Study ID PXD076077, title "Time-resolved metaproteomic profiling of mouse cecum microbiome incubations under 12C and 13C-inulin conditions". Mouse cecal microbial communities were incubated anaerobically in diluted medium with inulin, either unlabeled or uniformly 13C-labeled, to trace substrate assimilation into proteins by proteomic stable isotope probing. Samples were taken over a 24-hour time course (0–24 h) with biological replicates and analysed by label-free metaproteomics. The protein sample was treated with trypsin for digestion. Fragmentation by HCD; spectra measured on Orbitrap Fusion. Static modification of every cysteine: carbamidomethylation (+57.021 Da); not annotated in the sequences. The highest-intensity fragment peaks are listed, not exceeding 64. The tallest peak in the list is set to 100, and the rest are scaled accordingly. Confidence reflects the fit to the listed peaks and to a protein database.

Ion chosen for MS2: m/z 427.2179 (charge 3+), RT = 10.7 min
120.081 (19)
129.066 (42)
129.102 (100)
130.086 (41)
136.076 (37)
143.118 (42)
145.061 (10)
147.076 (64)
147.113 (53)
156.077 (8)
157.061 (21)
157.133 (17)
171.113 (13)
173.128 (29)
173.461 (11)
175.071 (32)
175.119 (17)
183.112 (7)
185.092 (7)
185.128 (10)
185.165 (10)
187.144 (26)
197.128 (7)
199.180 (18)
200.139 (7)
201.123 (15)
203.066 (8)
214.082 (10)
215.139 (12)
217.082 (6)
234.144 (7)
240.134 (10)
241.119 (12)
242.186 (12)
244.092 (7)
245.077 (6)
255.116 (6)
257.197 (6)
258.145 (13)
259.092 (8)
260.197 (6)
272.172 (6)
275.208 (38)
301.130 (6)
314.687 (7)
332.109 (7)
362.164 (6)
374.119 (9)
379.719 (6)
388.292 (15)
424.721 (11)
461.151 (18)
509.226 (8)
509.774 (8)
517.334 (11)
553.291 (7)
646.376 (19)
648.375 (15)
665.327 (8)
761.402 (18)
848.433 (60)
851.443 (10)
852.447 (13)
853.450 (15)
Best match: SSSGLSDEEIKK (very strong, 99%)
Mods: none
Chemical formula: C52H90N14O23
Calculated monoisotopic mass: 1278.6303 Da
Cleavages seen: 9 of 11
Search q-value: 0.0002
Identified fragments:
* 147.113 = y1 +K
* 275.208 = y2 +K
* 388.292 = y3 +I
* 517.334 = y4 +E
* 646.376 = y5 +E
* 761.402 = y6 +D
* 848.433 = y7 +S
* 424.721 = y7^2
* 509.774 = y9^2 +GL
* 553.291 = y10^2 +S
* 175.071 = b2 +SS
* 129.102 = y1-H2O
* 130.086 = y1-NH3
* 257.197 = y2-H2O
* 314.687 = y5-H2O^2
* 157.061 = b2-H2O
* 244.092 = b3-H2O
* 147.076 = a2
* 240.134 = internal SGL-H2O
* 258.145 = internal SGL
* 332.109 = internal SDE
* 374.119 = internal DEE
* 461.151 = internal SDEE